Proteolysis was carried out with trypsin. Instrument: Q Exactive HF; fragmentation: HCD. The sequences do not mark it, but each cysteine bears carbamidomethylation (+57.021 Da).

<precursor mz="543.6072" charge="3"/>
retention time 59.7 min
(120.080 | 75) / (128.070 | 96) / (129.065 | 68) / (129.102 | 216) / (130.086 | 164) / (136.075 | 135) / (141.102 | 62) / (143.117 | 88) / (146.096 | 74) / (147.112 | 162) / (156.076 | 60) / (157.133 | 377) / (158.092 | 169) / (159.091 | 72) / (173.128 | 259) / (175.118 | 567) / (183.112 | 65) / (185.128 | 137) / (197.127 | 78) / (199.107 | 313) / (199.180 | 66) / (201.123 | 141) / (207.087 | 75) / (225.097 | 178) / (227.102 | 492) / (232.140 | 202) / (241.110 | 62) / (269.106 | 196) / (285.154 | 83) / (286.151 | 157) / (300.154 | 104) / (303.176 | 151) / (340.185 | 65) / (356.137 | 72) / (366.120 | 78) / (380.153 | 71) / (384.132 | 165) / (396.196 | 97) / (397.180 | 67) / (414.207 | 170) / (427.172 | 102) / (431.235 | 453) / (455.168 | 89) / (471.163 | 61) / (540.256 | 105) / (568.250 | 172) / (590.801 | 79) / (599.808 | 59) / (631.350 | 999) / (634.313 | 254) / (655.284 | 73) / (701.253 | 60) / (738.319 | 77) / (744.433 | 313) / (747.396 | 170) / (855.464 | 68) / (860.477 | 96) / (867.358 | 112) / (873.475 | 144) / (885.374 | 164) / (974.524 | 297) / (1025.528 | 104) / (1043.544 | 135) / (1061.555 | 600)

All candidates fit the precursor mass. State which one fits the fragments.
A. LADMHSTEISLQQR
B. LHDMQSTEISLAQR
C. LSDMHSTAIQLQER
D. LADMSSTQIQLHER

Candidate A, LADMHSTEISLQQR. Number of matched b and y ions: 14 for A, 2 for B, 2 for C and 4 for D.

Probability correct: 0.99
Annotated peaks: 157.133 [a2], 158.092 [y1-17], 173.128 [IS-28 internal], 175.118 [y1], 183.112 [IS-18 internal], 185.128 [b2], 201.123 [IS internal], 207.087 [HS-18 internal], 225.097 [HS internal], 241.110 [MH-28 internal], 269.106 [MH internal], 286.151 [y2-17], 300.154 [b3], 303.176 [y2], 356.137 [MHS internal], 384.132 [DMH internal], 414.207 [y3-17], 431.235 [y3], 455.168 [ADMH internal], 471.163 [DMHS internal], 540.256 [a5], 568.250 [b5], 590.801 [y10-18^2+], 599.808 [y10^2+], 631.350 [y5], 655.284 [b6], 738.319 [b7-18], 744.433 [y6], 855.464 [y7-18], 867.358 [b8-18], 873.475 [y7], 885.374 [b8], 974.524 [y8], 1043.544 [y9-18], 1061.555 [y9]